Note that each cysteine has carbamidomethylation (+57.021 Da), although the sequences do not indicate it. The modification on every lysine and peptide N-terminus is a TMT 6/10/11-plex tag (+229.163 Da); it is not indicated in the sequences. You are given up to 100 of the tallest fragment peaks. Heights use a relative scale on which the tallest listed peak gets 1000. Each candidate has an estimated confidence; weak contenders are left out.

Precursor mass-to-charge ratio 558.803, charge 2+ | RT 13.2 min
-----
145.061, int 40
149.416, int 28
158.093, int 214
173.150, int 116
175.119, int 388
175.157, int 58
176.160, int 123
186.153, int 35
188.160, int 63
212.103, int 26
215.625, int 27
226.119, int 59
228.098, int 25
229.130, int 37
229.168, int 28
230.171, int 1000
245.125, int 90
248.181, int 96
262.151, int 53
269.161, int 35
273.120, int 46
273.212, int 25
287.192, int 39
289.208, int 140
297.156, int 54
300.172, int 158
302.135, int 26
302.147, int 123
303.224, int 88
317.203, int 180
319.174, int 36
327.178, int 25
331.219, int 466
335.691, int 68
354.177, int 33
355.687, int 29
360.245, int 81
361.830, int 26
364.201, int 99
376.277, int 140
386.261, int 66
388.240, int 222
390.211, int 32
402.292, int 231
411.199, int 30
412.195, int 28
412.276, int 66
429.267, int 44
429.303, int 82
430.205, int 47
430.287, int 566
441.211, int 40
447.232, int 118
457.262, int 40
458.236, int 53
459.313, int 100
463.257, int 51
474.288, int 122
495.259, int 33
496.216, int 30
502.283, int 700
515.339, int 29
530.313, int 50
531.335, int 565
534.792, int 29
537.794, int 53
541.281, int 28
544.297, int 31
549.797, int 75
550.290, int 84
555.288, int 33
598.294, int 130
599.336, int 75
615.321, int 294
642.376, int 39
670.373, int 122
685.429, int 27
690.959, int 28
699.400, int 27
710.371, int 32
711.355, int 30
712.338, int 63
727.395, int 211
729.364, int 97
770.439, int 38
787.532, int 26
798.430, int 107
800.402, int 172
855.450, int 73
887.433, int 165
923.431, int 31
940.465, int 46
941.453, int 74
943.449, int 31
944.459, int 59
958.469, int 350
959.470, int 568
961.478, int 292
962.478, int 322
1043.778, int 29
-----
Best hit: SANPAGAGSR [confident, 99%]
Modifications: only the fixed ones
Calculated monoisotopic mass: 1115.5886 Da
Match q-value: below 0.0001
From protein: CLIP-associating protein 1 (Clasp1, Q80TV8)
Precursor neutral mass: 1115.591 Da
Interpreted peaks: {"y1-NH3": 158.09, "y1": 175.12, "internal PAG": 226.12, "intact tag": 230.17, "y2-NH3": 245.13, "y2": 262.15, "internal GAGS": 273.12, "a1": 289.21, "internal PAGA": 297.16, "y3-NH3": 302.15, "b1": 317.20, "y3": 319.17, "internal ANPA": 354.18, "a2": 360.25, "b2": 388.24, "y4": 390.21, "y5-NH3": 430.21, "internal PAGAGS": 441.21, "y5": 447.23, "a3": 474.29, "b3": 502.28, "precursor-H2O++": 549.80, "precursor-NH3++": 550.29, "y7-NH3": 598.29, "b4": 599.34, "y7": 615.32, "a5": 642.38, "b5": 670.37, "a6": 699.40, "b6-NH3": 710.37, "y8-H2O": 711.36, "y8-NH3": 712.34, "b6": 727.40, "y8": 729.36, "a7": 770.44, "b7": 798.43, "y9": 800.40, "b8": 855.45}

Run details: The sample material stems from Mus musculus. Recorded for this sample: material: spinal cord, Triton X-100 insoluble fraction; extract: 0.5% Triton X-100 insoluble fraction. Protease used: trypsin. What were the spectra measured on? Orbitrap Fusion Lumos.